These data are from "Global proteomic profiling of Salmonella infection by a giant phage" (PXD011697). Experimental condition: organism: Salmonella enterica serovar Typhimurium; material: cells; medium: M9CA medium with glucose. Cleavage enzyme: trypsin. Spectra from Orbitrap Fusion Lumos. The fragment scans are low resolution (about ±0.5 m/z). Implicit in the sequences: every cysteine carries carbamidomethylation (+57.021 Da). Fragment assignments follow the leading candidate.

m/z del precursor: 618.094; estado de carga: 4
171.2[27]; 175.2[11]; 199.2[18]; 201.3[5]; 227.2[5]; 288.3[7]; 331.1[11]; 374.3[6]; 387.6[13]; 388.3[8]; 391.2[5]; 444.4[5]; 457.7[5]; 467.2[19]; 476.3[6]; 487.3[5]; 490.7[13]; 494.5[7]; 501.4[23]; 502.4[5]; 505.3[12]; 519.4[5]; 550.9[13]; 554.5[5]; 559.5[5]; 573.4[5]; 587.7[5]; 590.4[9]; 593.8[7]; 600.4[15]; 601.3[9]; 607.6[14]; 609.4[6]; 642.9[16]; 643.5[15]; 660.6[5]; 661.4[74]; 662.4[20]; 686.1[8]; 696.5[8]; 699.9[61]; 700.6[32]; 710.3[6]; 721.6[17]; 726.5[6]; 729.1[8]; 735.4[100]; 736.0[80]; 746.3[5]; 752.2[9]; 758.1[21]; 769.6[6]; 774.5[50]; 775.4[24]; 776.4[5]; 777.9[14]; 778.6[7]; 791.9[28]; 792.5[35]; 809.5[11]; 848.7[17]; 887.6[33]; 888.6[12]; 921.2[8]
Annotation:
175.2	y1
288.3	y2
331.1	y5++
444.4	y7++
467.2	b13+++
490.7	b14+++
501.4	y4
502.4	y4 iso1
550.9	b10++
559.5	b5
607.6	b11++
642.9	b12++
661.4	y5
662.4	y5 iso1
696.5	b6
699.9	b13++
735.4	b14++
774.5	y6
775.4	y6 iso1
777.9	y21+++
791.9	b15++
809.5	b7
848.7	b16++
887.6	y7
First choice: [+26.0157]-LGSQFHIPHGLANALLICNVIR [65%]